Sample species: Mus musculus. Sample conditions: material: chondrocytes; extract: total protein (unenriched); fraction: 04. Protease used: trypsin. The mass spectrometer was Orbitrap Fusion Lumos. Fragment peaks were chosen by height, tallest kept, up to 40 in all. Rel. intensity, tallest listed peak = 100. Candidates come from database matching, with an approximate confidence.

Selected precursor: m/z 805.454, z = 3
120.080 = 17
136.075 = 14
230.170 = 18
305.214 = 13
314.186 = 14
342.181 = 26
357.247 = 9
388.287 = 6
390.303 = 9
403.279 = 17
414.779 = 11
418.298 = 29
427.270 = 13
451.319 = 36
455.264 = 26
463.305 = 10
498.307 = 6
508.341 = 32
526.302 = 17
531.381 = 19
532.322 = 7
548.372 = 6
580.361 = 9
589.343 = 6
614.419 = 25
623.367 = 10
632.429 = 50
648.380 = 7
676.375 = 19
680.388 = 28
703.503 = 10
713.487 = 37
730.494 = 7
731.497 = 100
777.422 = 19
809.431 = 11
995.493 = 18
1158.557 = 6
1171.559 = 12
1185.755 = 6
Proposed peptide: [TMTpro]-IITVPPFLAYGEEGDGK[TMTpro]
Match confidence: 0.99
Formula: C100[13C]14H178N20[15N]4O32
Species: Mus musculus
Order not shown by the fragments: P5-L8, G11-E12
Annotation: 120.080 Imm-F, 136.075 Imm-Y, 305.214 tag ion, 342.181 internal-PPF, 390.303 a1+, 418.298 b1+, 451.319 y1+, 455.264 internal-PPFL, 508.341 y2+, 526.302 internal-PPFLA, 531.381 b2+, 614.419 b3-H2O+, 623.367 y3+, 632.429 b3+, 680.388 y4+, 703.503 a4+, 713.487 b4-H2O+, 731.497 b4+, 809.431 y5+, 995.493 y7+, 1158.557 y8+, 1185.755 b8+